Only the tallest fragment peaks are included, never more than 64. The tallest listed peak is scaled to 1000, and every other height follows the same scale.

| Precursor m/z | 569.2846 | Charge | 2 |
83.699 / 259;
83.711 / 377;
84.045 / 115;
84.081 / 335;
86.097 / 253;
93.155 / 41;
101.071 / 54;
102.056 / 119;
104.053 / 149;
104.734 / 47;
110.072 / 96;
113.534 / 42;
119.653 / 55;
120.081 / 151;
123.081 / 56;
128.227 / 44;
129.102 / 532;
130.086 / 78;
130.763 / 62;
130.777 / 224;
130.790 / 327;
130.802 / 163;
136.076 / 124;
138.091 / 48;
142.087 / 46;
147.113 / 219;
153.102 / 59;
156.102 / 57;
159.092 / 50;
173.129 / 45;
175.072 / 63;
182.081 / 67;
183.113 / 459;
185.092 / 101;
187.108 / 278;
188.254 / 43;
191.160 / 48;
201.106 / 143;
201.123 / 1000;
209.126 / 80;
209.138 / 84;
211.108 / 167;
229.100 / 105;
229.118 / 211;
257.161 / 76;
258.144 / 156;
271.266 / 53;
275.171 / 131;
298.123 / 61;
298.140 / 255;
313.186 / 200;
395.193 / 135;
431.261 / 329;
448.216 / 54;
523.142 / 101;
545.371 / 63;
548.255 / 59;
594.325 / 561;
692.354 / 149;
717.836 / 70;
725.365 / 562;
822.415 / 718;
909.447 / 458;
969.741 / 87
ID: EVSPMYGVQK (0.99)
Modified residues: none; Precursor mass error: +0.9 ppm; Share of listed intensity explained: 64%; Bonds covered: 7 of 9; From protein: Growth hormone-inducible transmembrane protein (GHITM, Q9H3K2); Protein positions: 303-312; Protein's organism: Homo sapiens
Fragment assignments: 201.123 = a2 | 822.415 = y7 | 725.365 = y6 | 594.325 = y5 | 129.102 = y1-H2O | 909.447 = y8 | 84.081 = immonium K-NH3 | 431.261 = y4 | 187.108 = int. VS | 298.140 = b3-H2O | 147.113 = y1 | 229.118 = b2 | 211.108 = b2-H2O | 258.144 = y2-NH3 | 104.053 = immonium M | 201.106 = int. PM-CO | 395.193 = b4-H2O | 275.171 = y2 | 136.076 = immonium Y | 102.056 = a1 | 84.045 = immonium E-H2O | 229.100 = int. PM | 185.092 = int. SP | 130.086 = y1-NH3 | 257.161 = y2-H2O | 548.255 = int. PMYGV | 101.071 = immonium Q | 448.216 = int. YGVQ

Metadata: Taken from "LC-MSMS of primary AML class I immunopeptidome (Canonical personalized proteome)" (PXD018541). The sample under study is from Homo sapiens. Experimental condition: material: leukemic blasts; clinical group: acute myeloid leukemia; extract: MHC class I peptides. The samples were not digested with a protease. Instrument = Q Exactive HF.